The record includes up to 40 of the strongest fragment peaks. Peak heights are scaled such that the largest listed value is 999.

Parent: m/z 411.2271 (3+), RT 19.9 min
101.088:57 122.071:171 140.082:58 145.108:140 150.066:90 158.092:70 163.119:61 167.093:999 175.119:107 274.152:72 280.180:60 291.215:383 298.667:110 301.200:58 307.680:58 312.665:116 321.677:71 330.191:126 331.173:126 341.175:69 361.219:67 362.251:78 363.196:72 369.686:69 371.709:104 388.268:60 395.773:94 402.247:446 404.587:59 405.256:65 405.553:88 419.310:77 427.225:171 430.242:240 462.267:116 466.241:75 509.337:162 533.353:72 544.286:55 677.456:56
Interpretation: (itraq4)-GVFH(cam)QTVSR 65%; or something else 35%
Neutral mass: 1230.659 Da
Identified fragments: 427.23 = b6-H2O++, 145.11 = intact tag, 462.27 = y4, 175.12 = y1, 405.55 = precursor-NH3+++, 466.24 = y7++, 321.68 = b4++, 158.09 = y1-NH3, 361.22 = y3, 301.20 = b2

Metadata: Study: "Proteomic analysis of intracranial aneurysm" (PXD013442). The biological material was derived from Homo sapiens. The sample: material: brain vessel tissue; groups in itraq mix: control and three intracranial aneurysm subgroups (pooled). Proteins were subjected to digestion with trypsin. Spectra were recorded on LTQ Orbitrap using HCD fragmentation.